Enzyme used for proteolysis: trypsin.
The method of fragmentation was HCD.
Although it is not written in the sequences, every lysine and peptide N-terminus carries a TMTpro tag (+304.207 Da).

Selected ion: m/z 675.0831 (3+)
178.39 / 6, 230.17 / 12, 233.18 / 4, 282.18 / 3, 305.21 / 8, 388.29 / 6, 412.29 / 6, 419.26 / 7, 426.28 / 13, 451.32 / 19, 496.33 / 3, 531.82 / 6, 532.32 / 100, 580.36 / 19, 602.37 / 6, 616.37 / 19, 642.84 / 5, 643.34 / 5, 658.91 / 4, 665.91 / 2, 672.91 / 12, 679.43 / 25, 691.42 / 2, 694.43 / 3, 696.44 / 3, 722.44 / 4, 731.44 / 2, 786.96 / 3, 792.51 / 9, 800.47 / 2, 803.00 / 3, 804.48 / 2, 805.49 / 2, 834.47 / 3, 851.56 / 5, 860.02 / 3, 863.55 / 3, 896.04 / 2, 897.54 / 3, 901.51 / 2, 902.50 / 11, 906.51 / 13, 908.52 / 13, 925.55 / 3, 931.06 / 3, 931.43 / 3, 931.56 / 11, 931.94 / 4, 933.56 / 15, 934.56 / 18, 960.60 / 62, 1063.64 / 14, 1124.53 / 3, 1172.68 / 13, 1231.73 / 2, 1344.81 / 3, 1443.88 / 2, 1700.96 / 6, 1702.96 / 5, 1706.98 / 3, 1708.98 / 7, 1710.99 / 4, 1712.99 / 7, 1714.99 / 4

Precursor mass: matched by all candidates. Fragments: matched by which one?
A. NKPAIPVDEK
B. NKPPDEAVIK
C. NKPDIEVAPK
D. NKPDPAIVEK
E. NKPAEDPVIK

D; NKPDPAIVEK. b and y ions matched to peaks: 10 for A, 8 for B, 10 for C, 20 for D and 7 for E.

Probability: 99%
Fragment ions: 282.18 internal PAI, 305.21 intact tag, 419.26 b1, 426.28 b2^2+, 451.32 y1, 532.32 b4^2+, 580.36 y2, 616.37 b6^2+, 672.91 b7^2+, 679.43 y3, 722.44 b8^2+, 786.96 b9^2+, 792.51 y4, 803.00 y9^2+, 851.56 b2, 863.55 y5, 960.60 y6, 1063.64 b4, 1172.68 y8, 1231.73 b6, 1344.81 b7, 1443.88 b8